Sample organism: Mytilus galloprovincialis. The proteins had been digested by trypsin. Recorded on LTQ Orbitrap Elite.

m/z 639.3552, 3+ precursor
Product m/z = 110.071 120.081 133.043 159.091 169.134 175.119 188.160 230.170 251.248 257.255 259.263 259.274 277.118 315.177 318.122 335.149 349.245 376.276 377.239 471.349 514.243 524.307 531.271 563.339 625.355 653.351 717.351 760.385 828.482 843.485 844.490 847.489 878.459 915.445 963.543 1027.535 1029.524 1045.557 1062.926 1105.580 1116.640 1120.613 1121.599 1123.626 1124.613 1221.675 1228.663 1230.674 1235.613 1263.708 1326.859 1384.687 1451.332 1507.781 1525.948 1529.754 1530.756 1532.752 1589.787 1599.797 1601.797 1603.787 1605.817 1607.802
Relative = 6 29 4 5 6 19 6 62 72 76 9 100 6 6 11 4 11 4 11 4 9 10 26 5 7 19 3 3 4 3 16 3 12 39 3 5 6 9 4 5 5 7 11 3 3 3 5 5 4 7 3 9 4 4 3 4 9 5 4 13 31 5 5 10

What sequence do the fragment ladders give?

Since the precursor at m/z 639.3552 has charge 3+, its neutral mass is 1915.044 Da.

For the y series, read from the C-terminus and start from water plus a proton (19.018):
y1 175.119: +156.101 = R
y2 335.149: +160.030 = C(+57.02)
y4 531.271: +196.122 = tentatively P + V, order unknown
y(n) 1116.640: +585.369 = an unresolved gap
y(n) 1263.708: +147.068 = F
Last y -> MH+ (whole peptide): 652.34 = an unresolved gap

Here is the b series, read from the N-terminus and starting from a proton (1.007):
b1 377.239: +376.232 = F with the terminal +229.16
b2 524.307: +147.068 = F
b3 653.351: +129.044 = E
b5 915.445: +262.094 = tentatively D + F, or M + M, order unknown

Joining the ladders at b 915.445 and y 1116.640: 115.03 = D
Joining the ladders at b 915.445 and y 531.271: 470.34 = tentatively K(+229.16) + L/I, order unknown

Reading, N- to C-terminus: [TMT6plex]-FFEFD[470.34 Da][196.122 Da]C[Carbamidomethyl]R (unresolved stretches are given as masses).

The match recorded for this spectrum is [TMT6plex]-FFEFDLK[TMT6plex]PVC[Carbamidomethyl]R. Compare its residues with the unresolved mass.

470.34 Da is LK[TMT6plex], whose residues add up to 470.342.
196.122 Da is PV, whose residues add up to 196.121.
Calculated mass 1915.043 Da; observed 1915.044 Da.

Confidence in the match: 99%
Marked peaks: 120.081 [immonium F], 133.043 [immonium C(cam)], 175.119 [y1], 230.170 [cleaved tag], 318.122 [y2-17], 335.149 [y2], 349.245 [a1], 377.239 [b1], 514.243 [y4-17], 524.307 [b2], 531.271 [y4], 625.355 [a3], 653.351 [b3], 915.445 [b5], 1116.640 [y7], 1263.708 [y8]